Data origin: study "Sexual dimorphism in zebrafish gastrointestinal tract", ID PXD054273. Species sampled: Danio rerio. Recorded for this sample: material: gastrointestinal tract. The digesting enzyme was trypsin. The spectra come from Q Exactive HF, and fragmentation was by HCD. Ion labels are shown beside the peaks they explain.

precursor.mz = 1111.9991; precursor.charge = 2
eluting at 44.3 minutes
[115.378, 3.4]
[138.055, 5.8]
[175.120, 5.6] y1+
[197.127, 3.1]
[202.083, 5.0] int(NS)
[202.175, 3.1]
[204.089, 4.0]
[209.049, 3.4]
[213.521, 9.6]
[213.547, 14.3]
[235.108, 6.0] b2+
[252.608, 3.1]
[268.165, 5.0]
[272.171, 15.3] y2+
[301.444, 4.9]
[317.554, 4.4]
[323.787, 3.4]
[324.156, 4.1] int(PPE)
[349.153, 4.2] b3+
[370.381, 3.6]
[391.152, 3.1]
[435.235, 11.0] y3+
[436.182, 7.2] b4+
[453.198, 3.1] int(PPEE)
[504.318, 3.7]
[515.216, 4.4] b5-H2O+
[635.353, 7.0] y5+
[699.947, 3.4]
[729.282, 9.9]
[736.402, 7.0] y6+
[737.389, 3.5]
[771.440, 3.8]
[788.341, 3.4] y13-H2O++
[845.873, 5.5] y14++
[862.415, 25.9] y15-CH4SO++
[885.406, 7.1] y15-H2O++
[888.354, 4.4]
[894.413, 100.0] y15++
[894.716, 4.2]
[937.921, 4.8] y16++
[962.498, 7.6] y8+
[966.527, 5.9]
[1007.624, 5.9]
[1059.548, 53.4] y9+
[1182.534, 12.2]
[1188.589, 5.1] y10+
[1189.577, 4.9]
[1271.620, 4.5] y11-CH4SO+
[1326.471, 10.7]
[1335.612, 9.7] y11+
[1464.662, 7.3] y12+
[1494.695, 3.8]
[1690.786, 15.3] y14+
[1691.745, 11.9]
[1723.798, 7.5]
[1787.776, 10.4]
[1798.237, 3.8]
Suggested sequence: AYNSPPEEM[+15.9949]EPPETSIYPR
Assignment confidence: 0.99
Mods: oxidation on M9 | Molecular formula: C97H143N23O35S | Theoretical neutral mass: 2221.9838 Da | Mass error: -0.1 ppm | Cleavages seen: 14 of 18 | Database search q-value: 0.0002 | Protein's organism: Danio rerio | Measured neutral mass: 2221.984 Da